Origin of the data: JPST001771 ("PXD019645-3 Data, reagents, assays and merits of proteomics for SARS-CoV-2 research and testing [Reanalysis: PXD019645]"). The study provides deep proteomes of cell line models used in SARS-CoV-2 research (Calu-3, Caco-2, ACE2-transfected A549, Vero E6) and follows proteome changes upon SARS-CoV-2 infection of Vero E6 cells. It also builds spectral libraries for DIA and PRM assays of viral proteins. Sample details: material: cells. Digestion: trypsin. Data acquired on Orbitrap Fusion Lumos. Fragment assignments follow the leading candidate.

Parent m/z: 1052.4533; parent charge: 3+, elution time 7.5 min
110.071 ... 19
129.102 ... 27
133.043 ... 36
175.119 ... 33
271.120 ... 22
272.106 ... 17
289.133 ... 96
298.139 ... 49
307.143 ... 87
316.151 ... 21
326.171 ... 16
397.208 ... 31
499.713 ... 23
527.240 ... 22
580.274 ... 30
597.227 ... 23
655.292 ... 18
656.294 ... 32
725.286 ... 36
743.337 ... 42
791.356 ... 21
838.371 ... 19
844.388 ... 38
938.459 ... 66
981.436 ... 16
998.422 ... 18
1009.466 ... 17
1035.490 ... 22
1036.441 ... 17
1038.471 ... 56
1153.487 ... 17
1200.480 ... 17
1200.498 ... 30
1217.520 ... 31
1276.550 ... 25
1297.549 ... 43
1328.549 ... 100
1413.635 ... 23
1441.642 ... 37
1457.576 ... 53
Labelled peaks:
307.143	y2 +C[+57.0215]K
580.274	y5 +SSV
743.337	y6 +Y
844.388	y7 +T
981.436	y8 +H
1038.471	y9 +G
1153.487	y10 +D
1297.549	y12 +GS
1457.576	y13 +C[+57.0215]
1276.550	y23++
316.151	b3 +DSI
998.422	b8
499.713	b8++
1200.498	b10 +MA
1328.549	b11 +Q
1441.642	b12 +L
129.102	y1-H2O
289.133	y2-H2O
298.139	b3-H2O
791.356	b14-H2O++
597.227	internal-PC[+57.0215]HMA
725.286	internal-PC[+57.0215]HMAQ
110.071	imm(H)
133.043	imm(C(cam))
Ranked matches: {"DSIC[+57.0215]KPC[+57.0215]HMAQLASVC[+57.0215]GSDGHTYSSVC[+57.0215]K": "near certain, 99%"}
Mods: carbamidomethylation on C4, carbamidomethylation on C7, carbamidomethylation on C16 and carbamidomethylation on C27 | Molecular formula: C127H203N39O45S5 | Precursor mass error: -0.6 ppm | Share of listed intensity explained: 70% | Bond coverage: 15 of 27 | Order taken from the database: D1-I3, C4-K5, P6-H8, M9-A10, A13-V15, G17-S18, S24-V26, C27-K28